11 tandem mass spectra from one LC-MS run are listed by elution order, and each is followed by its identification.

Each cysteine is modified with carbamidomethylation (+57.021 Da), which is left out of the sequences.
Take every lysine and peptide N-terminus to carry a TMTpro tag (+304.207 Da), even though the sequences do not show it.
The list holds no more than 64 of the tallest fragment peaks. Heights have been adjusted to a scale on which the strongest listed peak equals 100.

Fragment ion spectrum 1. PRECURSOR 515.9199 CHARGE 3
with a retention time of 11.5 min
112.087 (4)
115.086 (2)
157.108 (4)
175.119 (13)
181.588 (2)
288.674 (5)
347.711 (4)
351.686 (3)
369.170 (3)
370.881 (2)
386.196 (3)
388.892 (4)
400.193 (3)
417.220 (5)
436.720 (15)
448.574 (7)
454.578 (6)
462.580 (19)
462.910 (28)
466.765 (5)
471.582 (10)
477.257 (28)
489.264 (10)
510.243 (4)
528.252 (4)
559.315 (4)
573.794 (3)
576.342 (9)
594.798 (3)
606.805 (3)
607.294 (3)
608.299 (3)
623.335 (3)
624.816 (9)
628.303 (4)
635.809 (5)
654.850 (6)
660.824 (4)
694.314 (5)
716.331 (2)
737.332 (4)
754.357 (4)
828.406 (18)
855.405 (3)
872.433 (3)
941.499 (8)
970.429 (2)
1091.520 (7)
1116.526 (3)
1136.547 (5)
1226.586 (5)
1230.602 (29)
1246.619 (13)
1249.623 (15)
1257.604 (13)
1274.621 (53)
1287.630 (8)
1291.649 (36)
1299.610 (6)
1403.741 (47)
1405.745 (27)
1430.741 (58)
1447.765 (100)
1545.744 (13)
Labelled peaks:
- 112.087: immonium R-NH3
- 157.108: y1-H2O
- 175.119: y1
- 288.674: b2++
- 351.686: y5++
- 386.196: y6-H3PO4++
- 400.193: y3-NH3
- 417.220: y3
- 436.720: y7-H3PO4++
- 510.243: prec-NH3+++
- 528.252: y4-H2O
- 559.315: b2-NH3
- 576.342: b2
- 872.433: y7-H3PO4
- 1545.744: prec
Assignment: RDTS[Phospho]RENQR (strong, 85%) / RDT[Phospho]SRENQR (very weak, 5%)
The peaks do not settle the modification site.

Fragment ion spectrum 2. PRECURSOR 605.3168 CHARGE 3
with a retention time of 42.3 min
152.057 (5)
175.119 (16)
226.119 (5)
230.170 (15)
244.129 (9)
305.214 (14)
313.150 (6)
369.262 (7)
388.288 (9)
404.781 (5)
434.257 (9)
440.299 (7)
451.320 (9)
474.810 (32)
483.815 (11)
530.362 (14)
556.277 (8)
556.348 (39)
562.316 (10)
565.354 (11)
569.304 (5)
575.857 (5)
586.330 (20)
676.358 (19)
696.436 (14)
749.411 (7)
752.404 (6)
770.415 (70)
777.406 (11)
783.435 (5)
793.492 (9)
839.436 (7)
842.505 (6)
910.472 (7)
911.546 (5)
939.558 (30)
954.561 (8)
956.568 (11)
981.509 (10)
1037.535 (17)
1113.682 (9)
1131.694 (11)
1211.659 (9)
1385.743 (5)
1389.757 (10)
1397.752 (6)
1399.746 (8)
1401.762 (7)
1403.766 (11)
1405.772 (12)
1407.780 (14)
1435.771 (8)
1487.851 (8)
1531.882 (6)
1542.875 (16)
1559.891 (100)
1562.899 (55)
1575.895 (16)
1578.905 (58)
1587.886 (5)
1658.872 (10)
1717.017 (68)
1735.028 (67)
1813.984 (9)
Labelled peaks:
- 226.119: y2-H2O
- 244.129: y2
- 305.214: intact tag
- 313.150: y3-H3PO4
- 434.257: b1
- 562.316: b2
- 676.358: b3
- 749.411: a4
- 777.406: b4
- 842.505: y5-H3PO4
- 939.558: y6-H3PO4
- 1037.535: y6
Assignment: EQNTPPKS[Phospho]PQ (strong, 90%)

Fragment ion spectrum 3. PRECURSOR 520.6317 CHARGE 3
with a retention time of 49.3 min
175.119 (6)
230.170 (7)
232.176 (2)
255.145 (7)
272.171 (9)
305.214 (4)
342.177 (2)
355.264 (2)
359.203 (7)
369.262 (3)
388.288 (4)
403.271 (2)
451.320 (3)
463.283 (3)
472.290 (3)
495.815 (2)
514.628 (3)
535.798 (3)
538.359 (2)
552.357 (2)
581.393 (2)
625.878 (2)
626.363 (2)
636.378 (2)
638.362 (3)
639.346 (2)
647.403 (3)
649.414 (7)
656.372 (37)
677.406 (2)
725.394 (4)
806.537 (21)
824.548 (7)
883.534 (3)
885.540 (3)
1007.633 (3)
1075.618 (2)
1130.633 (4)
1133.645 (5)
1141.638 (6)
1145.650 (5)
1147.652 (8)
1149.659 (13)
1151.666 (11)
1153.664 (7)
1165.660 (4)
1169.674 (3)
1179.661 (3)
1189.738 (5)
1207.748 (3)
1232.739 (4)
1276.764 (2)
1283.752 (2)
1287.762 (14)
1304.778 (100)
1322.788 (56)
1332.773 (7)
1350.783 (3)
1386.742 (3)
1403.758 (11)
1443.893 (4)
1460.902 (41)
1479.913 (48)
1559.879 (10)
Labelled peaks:
- 175.119: y1
- 255.145: y2-NH3
- 272.171: y2
- 305.214: intact tag
- 342.177: y3-NH3
- 359.203: y3
- 369.262: b1++
- 472.290: y4
- 495.815: b4-H3PO4++
- 514.628: prec-H2O+++
- 535.798: b4-H2O++
- 552.357: b5-H3PO4++
- 638.362: y6-H2O
- 639.346: y6-NH3
- 656.372: y6
- 725.394: y7-H3PO4
- 806.537: b2-H3PO4
- 1559.879: prec
Assignment: KS[Phospho]PSISPR (very strong, 98%)

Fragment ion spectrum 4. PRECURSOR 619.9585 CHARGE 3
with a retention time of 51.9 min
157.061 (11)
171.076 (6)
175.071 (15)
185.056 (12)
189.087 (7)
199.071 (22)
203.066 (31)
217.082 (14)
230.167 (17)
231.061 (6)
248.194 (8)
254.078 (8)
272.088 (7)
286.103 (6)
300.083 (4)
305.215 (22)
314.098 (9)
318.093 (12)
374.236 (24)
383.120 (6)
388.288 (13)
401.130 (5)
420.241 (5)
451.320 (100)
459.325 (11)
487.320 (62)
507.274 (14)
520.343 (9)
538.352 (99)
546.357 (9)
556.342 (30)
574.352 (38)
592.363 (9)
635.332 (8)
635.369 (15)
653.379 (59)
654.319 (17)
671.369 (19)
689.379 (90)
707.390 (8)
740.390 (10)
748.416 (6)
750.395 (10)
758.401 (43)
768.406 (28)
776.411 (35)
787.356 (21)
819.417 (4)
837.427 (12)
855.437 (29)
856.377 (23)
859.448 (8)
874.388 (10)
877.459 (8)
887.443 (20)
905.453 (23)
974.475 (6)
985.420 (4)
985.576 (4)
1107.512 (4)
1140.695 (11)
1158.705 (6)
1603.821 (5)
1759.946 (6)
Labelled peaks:
- 175.071: int SD-CO
- 185.056: int SD-H2O
- 189.087: int SE-CO
- 199.071: int SE-H2O
- 203.066: int SD
- 217.082: int SE
- 231.061: int DD
- 300.083: int SDD-H2O
- 305.215: intact tag
- 318.093: int SDD
- 451.320: y1
- 487.320: b2-H3PO4
- 520.343: y2-H2O
- 538.352: y2
- 574.352: b3-H3PO4
- 635.369: y3-H2O
- 653.379: y3
- 654.319: b3-H2O
- 689.379: b4-H3PO4
- 750.395: y4-H2O
- 768.406: y4
- 776.411: b5-H3PO4
- 787.356: b4
- 837.427: y5-H2O
- 855.437: y5
- 856.377: b5-H2O
- 874.388: b5
- 905.453: b6-H3PO4
- 985.420: b6-H2O
- 1107.512: b8-H3PO4
Assignment: S[Phospho]LSDSESDDSK (very strong, 99%)

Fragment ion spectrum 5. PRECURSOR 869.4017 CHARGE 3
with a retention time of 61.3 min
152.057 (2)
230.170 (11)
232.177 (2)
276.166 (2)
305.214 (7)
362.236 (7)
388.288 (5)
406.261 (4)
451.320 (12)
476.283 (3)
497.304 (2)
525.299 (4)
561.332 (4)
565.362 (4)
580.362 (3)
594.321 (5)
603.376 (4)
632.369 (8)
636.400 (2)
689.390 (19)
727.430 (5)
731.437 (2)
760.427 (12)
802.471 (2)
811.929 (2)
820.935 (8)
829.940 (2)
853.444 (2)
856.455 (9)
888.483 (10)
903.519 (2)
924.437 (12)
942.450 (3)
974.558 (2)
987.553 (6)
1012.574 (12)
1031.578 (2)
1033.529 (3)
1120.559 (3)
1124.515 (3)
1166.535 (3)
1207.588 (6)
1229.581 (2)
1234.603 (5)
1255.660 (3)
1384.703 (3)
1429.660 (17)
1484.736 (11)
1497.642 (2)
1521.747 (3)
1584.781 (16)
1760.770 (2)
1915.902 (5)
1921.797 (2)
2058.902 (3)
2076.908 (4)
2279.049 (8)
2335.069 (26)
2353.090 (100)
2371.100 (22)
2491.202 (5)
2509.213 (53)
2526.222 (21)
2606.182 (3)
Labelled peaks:
- 305.214: intact tag
- 362.236: b1
- 451.320: y1
- 497.304: a2
- 525.299: b2
- 580.362: y2
- 594.321: b3-H3PO4
- 727.430: y3
- 924.437: b6-H3PO4
- 1012.574: y5
- 1124.515: b8-H3PO4
- 1255.660: y7
- 1384.703: y8
- 1584.781: y10
- 2606.182: prec
Assignment: GYS[Phospho]SQDAEEQDREFEK (strong, 85%) / GYSS[Phospho]QDAEEQDREFEK (very weak, 15%)
The peaks do not settle the modification site.

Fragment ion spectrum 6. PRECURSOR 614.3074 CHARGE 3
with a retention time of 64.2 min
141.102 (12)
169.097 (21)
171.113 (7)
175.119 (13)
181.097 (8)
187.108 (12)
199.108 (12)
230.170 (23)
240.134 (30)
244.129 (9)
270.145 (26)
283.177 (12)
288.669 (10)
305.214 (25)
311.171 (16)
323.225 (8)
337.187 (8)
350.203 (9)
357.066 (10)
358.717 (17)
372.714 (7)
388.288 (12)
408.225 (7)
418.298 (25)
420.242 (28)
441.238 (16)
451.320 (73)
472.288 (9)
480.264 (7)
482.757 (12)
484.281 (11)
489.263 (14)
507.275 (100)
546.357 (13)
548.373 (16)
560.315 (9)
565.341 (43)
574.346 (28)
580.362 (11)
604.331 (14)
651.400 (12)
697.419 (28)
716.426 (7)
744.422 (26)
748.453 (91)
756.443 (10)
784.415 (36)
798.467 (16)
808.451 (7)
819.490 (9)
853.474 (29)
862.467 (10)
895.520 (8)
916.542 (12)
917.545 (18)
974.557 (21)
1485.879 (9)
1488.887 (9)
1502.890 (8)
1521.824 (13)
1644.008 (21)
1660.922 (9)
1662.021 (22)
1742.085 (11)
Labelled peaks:
- 305.214: intact tag
- 420.242: b1
- 451.320: y1
- 480.264: y5++
- 489.263: b2-H2O
- 507.275: b2
- 604.331: b3
- 697.419: y3-CH4SO
- 784.415: b5-H3PO4
- 798.467: y4-CH4SO
- 862.467: y4
- 895.520: y5-CH4SO
Assignment: DSPPT[Phospho]PTM[Oxidation]YK (very strong, 99%)

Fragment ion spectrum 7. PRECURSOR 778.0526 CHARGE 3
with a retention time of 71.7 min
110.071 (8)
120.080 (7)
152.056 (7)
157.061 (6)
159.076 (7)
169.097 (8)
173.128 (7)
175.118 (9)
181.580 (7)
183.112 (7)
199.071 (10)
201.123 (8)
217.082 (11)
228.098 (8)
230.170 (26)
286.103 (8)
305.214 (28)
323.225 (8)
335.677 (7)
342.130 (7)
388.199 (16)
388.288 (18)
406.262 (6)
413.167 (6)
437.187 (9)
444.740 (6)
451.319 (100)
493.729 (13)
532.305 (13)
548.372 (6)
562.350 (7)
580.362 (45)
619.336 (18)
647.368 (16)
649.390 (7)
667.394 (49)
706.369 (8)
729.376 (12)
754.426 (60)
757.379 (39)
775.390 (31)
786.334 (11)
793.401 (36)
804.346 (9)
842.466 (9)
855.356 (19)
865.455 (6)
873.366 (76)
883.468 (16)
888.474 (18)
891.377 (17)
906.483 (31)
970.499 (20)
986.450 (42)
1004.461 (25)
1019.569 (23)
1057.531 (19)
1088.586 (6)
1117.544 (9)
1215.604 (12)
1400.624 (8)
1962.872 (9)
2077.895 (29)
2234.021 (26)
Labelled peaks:
- 159.076: int SA
- 173.128: int SI-CO
- 183.112: int SI-H2O
- 199.071: int SE-H2O
- 201.123: int SI
- 217.082: int SE
- 305.214: intact tag
- 406.262: b1
- 451.319: y1
- 532.305: b3-H3PO4
- 562.350: y2-H2O
- 580.362: y2
- 619.336: b4-H3PO4
- 649.390: y3-H2O
- 667.394: y3
- 706.369: b5-H3PO4
- 754.426: y4
- 786.334: b5-H2O
- 793.401: b6-H3PO4
- 804.346: b5
- 865.455: y5-H2O
- 873.366: b6-H2O
- 883.468: y5
- 891.377: b6
- 906.483: b7-H3PO4
- 970.499: y6
- 986.450: b7-H2O
- 1004.461: b7
- 1019.569: b8-H3PO4
- 1057.531: y7
- 1117.544: b8
- 1215.604: y9
Assignment: TGS[Phospho]SSSILSASSESSEK (strong, 90%) / TGSS[Phospho]SSILSASSESSEK (very weak, 5%)
The peaks do not settle the modification site.

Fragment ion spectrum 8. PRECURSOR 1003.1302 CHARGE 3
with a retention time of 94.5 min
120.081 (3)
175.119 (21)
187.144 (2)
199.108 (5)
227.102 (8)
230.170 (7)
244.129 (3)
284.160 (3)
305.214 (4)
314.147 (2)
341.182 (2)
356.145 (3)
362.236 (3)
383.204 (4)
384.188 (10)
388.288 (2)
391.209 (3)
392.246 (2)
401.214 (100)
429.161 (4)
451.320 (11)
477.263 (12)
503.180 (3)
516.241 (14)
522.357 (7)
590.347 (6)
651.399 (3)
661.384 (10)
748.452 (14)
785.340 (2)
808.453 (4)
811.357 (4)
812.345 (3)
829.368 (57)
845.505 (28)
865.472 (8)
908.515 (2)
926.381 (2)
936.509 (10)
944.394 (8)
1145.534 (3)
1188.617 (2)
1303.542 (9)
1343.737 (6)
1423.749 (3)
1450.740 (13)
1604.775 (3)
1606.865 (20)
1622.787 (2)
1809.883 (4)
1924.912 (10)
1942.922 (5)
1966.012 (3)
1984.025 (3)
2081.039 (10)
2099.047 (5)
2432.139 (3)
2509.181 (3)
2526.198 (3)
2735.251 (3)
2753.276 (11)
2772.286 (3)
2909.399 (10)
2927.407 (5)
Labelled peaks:
- 120.081: immonium F
- 175.119: y1
- 199.108: int PT
- 227.102: int PE
- 305.214: intact tag
- 362.236: b1
- 383.204: y3-H2O
- 384.188: y3-NH3
- 401.214: y3
- 429.161: int DDPT
- 477.263: b2
- 516.241: y4
- 590.347: b3
- 661.384: b4
- 808.453: b5
- 811.357: y7-H2O
- 812.345: y7-NH3
- 829.368: y7
- 865.472: b6
- 908.515: a7
- 926.381: y8-H2O
- 936.509: b7
- 944.394: y8
- 1303.542: y11
- 1343.737: b11
- 1606.865: b14-H3PO4
- 1966.012: b17-H3PO4
- 2081.039: b18-H3PO4
- 2509.181: b22-H3PO4
Assignment: GDLAFGAPGPRPPS[Phospho]PFDDPTDDPER (very strong, 99%)

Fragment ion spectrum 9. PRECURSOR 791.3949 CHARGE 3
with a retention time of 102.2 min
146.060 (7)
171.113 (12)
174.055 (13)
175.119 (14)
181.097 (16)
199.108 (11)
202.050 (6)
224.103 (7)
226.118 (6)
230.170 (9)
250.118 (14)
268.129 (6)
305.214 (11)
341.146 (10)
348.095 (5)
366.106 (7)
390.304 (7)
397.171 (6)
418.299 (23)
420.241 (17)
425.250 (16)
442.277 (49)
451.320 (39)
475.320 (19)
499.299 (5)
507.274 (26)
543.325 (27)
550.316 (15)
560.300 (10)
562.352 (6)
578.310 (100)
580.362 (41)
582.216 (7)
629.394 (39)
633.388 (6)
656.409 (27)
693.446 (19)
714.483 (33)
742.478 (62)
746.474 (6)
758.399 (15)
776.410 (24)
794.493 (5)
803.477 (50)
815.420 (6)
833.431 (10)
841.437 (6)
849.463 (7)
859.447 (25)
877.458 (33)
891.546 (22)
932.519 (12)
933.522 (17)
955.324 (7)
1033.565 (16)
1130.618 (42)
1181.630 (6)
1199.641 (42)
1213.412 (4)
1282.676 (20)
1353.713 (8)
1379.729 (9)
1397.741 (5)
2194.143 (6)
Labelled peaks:
- 171.113: int GL
- 175.119: y1
- 181.097: int PT-H2O
- 199.108: int PT
- 305.214: intact tag
- 348.095: int PTS[Phospho]-H2O
- 366.106: int PTS[Phospho]
- 420.241: b1
- 425.250: y4-NH3
- 442.277: y4
- 507.274: b2
- 543.325: y5
- 550.316: a3
- 560.300: b3-H2O
- 578.310: b3
- 656.409: y6
- 758.399: b5-H2O
- 776.410: b5
- 803.477: y7
- 849.463: a6
- 859.447: b6-H2O
- 877.458: b6
- 932.519: y8
- 1033.565: y9
- 1130.618: y10
- 1199.641: y11-H3PO4
- 1397.741: y13-H3PO4
Assignment: DSAPTTPTS[Phospho]PTEFLTPGLR (strong, 95%)

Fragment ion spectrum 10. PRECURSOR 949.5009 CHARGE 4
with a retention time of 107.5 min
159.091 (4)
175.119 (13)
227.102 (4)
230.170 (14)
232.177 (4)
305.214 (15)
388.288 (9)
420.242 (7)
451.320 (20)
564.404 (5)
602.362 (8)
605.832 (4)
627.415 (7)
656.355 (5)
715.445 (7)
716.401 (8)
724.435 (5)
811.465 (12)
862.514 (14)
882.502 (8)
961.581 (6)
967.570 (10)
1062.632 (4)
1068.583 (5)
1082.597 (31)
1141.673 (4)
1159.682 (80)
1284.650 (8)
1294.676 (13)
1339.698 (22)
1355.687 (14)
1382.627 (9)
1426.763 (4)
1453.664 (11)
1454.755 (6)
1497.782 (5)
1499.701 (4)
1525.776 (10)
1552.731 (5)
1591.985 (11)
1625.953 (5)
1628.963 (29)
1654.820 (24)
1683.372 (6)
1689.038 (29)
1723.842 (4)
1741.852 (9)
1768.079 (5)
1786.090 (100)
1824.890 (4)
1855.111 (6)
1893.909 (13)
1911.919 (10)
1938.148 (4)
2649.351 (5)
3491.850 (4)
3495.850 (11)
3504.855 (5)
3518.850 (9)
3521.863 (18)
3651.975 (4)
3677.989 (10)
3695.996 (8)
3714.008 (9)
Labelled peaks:
- 159.091: immonium W
- 175.119: y1
- 305.214: intact tag
- 420.242: b1
- 602.362: y6
- 605.832: b5++
- 627.415: int PPK
- 715.445: y7
- 862.514: y8
- 961.581: y9
- 967.570: b3
- 1062.632: y10
- 1082.597: b4
- 1141.673: y11-H2O
- 1159.682: y11
- 1284.650: y20-NH3++
- 1339.698: b6
- 1497.782: a7
- 1525.776: b7
- 1591.985: y12
- 1654.820: b8
- 1689.038: y13
- 1723.842: b9-H2O
- 1741.852: b9
- 1768.079: y14-H2O
- 1786.090: y14
- 1824.890: b10-H2O
- 1855.111: y15-H3PO4
- 1911.919: b11-H3PO4
Assignment: DKDDQEWESTS[Phospho]PPKPTVFISGVIAR (strong, 95%)

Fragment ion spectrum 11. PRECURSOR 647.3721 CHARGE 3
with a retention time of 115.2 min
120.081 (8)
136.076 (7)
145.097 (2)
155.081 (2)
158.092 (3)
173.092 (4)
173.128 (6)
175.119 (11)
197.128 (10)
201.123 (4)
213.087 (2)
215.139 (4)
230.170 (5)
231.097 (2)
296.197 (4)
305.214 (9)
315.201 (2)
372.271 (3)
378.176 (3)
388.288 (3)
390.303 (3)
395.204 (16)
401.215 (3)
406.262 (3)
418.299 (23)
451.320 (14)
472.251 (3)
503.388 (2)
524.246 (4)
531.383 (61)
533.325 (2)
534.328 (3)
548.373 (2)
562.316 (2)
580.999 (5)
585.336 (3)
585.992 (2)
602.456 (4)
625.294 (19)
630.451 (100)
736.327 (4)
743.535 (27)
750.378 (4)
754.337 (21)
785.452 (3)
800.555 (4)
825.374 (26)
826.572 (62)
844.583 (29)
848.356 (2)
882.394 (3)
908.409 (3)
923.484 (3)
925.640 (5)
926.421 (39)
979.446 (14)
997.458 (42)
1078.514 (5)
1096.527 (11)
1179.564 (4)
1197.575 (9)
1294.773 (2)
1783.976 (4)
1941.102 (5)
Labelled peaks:
- 136.076: immonium Y
- 145.097: int AT-CO
- 155.081: int AT-H2O
- 158.092: y1-NH3
- 173.092: int AT
- 173.128: int TV-CO
- 175.119: y1
- 197.128: int IT-H2O
- 201.123: int TV
- 213.087: int ET-H2O
- 215.139: int IT
- 231.097: int ET
- 305.214: intact tag
- 378.176: y3-NH3
- 390.303: a1
- 395.204: y3
- 418.299: b1
- 503.388: a2
- 524.246: y4
- 531.383: b2
- 602.456: a3
- 625.294: y5
- 630.451: b3
- 736.327: y6-H2O
- 743.535: b4
- 754.337: y6
- 825.374: y7
- 826.572: b5-H2O
- 844.583: b5
- 908.409: y8-H2O
- 925.640: b6-H2O
- 926.421: y8
- 979.446: y9-H2O
- 997.458: y9
- 1078.514: y10-H2O
- 1096.527: y10
- 1179.564: y11-H2O
- 1197.575: y11
Assignment: LLVITVATAETEGYR (very strong, 99%)

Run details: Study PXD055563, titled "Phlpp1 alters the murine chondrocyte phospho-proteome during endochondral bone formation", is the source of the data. Derived from Mus musculus. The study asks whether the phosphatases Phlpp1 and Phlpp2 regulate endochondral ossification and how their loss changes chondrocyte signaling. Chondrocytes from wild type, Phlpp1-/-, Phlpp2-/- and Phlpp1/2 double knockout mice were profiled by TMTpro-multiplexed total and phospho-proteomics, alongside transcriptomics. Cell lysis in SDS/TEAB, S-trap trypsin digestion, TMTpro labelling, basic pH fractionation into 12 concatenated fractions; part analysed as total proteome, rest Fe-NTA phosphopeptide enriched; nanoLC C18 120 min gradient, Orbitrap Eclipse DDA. Experimental condition: material: chondrocytes; extract: phosphopeptide enriched (Fe-NTA); fraction: 05. Protease used: trypsin.